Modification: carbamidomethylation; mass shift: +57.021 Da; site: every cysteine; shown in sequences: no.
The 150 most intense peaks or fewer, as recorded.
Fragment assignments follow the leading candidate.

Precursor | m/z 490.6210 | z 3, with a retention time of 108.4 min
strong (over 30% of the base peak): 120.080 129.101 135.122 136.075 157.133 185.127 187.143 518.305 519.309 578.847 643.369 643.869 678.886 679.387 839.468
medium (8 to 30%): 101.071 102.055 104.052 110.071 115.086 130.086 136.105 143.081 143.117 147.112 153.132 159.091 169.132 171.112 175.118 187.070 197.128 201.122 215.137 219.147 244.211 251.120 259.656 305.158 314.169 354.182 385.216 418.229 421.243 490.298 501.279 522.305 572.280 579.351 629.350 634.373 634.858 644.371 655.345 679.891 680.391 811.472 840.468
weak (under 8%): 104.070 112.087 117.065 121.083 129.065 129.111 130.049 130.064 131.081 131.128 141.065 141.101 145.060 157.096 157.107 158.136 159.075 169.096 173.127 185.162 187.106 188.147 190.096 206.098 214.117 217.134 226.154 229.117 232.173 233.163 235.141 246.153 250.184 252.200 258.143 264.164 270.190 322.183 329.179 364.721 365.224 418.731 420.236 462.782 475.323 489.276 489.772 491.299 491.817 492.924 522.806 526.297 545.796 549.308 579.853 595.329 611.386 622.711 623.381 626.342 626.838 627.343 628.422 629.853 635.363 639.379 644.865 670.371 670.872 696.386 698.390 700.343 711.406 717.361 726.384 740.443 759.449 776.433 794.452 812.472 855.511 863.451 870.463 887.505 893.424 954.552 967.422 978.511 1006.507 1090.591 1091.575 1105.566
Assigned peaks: 175.12 = y1 +R; 322.18 = y2 +F; 518.31 = y4 +PV; 259.66 = y4(2+); 759.45 = y6 +QI; 887.51 = y7 +Q; 522.31 = y8(2+) +R; 578.85 = y9(2+) +I; 643.37 = y10(2+) +E; 678.89 = y11(2+) +A; 185.13 = b2 +LA; 314.17 = b3 +E; 711.41 = b6 +IRQ; 839.47 = b7 +Q; 420.24 = b7(2+); 157.11 = y1-H2O; 305.16 = y2-NH3; 501.28 = y4-NH3; 634.86 = y10-NH3(2+); 670.37 = y11-NH3(2+); 157.13 = a2; 811.47 = a7; 169.13 = int(PV-CO); 197.13 = int(PV); 270.19 = int(IR); 101.07 = imm(Q); 102.06 = imm(E); 112.09 = imm(R-NH3); 120.08 = imm(F); 129.11 = imm(R); 121.08 = imm(F) 13C; 158.14 = a2 13C; 519.31 = y4 13C; 522.81 = y8(2+) 13C; 579.35 = y9(2+) 13C; 579.85 = y9(2+) 13C2; 635.36 = y10-NH3(2+) 13C; 643.87 = y10(2+) 13C; 644.37 = y10(2+) 13C2; 670.87 = y11-NH3(2+) 13C; 679.39 = y11(2+) 13C; 679.89 = y11(2+) 13C2; 680.39 = y11(2+) 13C3; 812.47 = a7 13C; 840.47 = b7 13C
Rank 1: LAEIRQQIPVFR 0.99
Elemental formula: C67H112N20O17
Theoretical neutral mass: 1468.8514 Da
Taxon: Homo sapiens
Precursor neutral mass: 1468.841 Da
Order not shown by the fragments: P9-V10

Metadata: organism=Homo sapiens. Proteomic profiling of the brain-metastatic breast cancer cell line 231-BR, looking for biomarkers and therapeutic targets of brain metastasis. The runs appear to be fractions or samples (S1-S4) with replicate injections. Cleavage enzyme: trypsin. Spectra were acquired by HCD fragmentation.